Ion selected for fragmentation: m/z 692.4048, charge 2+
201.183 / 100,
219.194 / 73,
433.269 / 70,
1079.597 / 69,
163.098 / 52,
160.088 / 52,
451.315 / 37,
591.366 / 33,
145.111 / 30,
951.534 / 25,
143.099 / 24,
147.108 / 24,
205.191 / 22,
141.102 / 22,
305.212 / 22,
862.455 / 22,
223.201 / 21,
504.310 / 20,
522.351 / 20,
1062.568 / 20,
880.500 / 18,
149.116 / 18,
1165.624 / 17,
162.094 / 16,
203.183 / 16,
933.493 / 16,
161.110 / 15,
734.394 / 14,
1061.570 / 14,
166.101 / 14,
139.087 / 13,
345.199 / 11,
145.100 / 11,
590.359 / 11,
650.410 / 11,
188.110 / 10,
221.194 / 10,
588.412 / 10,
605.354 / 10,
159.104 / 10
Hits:
1) (itraq8)-QATEQAK(itraq8) (confidence 99%)
Mods: an iTRAQ 8-plex tag on the N-terminus and an iTRAQ 8-plex tag on K7 | Formula: C45[13C]14H102N16[15N]2O19 | Calculated monoisotopic mass: 1382.7979 Da | Protein match: Eukaryotic translation elongation factor 1 gamma (A0A3Q1EUH8) | Position in protein: 126-132 | Taxon: Acanthochromis polyacanthus | Residues the ladder does not order: none
Fragment annotation:
201.183 / 100 (n/a),
219.194 / 73 (n/a),
433.269 / 70 (b1+),
1079.597 / 69 (n/a),
163.098 / 52 (n/a),
160.088 / 52 (n/a),
451.315 / 37 (y1+),
591.366 / 33 (n/a),
145.111 / 30 (n/a),
951.534 / 25 (y6+),
143.099 / 24 (n/a),
147.108 / 24 (n/a),
205.191 / 22 (n/a),
141.102 / 22 (n/a),
305.212 / 22 (whole tag),
862.455 / 22 (b5+),
223.201 / 21 (n/a),
504.310 / 20 (b2+),
522.351 / 20 (y2+),
1062.568 / 20 (n/a),
880.500 / 18 (y5+),
149.116 / 18 (n/a),
1165.624 / 17 (n/a),
162.094 / 16 (n/a),
203.183 / 16 (n/a),
933.493 / 16 (b6+),
161.110 / 15 (n/a),
734.394 / 14 (b4+),
1061.570 / 14 (n/a),
166.101 / 14 (n/a),
139.087 / 13 (n/a),
345.199 / 11 (n/a),
145.100 / 11 (n/a),
590.359 / 11 (n/a),
650.410 / 11 (y3+),
188.110 / 10 (n/a),
221.194 / 10 (n/a),
588.412 / 10 (n/a),
605.354 / 10 (b3+),
159.104 / 10 (n/a)

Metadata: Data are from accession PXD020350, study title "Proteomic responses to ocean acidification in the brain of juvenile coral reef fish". Organism of origin: Acanthochromis polyacanthus. Recorded for this sample: material: whole brain; time: juvenile, 5 weeks old; extract: protein, tryptic peptides, SCX fractionated; mixed channels: control and elevated CO2 (short-term, long-term, inter-generational) for sensitive and tolerant parental phenotypes. Cleaved with trypsin. Spectra from Q Exactive HF.